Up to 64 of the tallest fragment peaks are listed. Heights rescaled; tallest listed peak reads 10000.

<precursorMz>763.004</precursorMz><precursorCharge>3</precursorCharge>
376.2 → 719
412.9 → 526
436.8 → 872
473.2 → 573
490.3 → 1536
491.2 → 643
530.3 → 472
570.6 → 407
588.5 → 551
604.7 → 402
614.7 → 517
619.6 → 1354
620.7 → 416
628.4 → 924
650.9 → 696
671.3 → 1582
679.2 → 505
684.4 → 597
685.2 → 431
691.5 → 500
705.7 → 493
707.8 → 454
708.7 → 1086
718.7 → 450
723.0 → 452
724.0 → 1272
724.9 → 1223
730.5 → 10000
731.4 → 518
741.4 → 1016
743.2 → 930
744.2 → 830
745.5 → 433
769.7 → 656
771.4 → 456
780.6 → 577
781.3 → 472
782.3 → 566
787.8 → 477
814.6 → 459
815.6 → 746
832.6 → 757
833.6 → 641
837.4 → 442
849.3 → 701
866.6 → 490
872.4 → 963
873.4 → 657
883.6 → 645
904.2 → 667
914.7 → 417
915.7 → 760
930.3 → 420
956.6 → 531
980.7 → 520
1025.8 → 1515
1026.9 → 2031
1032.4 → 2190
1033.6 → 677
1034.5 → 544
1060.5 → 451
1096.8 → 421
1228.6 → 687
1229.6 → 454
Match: [+229.1629]-FC[+57.0215]GMFC[+57.0215]PVEGSS[+79.9663]ENK[+229.1629]
Chance of being right: 75%
Alternative assignments: [+229.1629]-FC[+57.0215]GMFC[+57.0215]PVEGS[+79.9663]SENK[+229.1629] (25%)
The site of the modification is ambiguous.
Species: Mus musculus; Precursor neutral mass: 2285.990 Da
What each peak is, assuming the first:
* 376.2 = y1
* 436.8 = b5^2+
* 490.3 = y2
* 491.2 = y2 M+1
* 530.3 = y7^2+
* 614.7 = b8^2+
* 628.4 = y9^2+
* 708.7 = y10^2+
* 730.5 = precursor-H3PO4^3+
* 872.4 = b5
* 930.3 = y6
* 1032.4 = b6
* 1033.6 = b6 M+1
* 1060.5 = y8-H3PO4
* 1228.6 = b8
* 1229.6 = b8 M+1

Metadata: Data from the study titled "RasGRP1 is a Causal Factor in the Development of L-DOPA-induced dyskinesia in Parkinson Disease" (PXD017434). The analysed material came from Mus musculus. Experimental condition: material: striatum; treatment: L-DOPA; extract: phosphopeptide enrichment (Fe-NTA). Proteolytic enzyme: trypsin. How were the spectra acquired? On Orbitrap Fusion, using CID. Fragment m/z values are accurate only to about 0.5.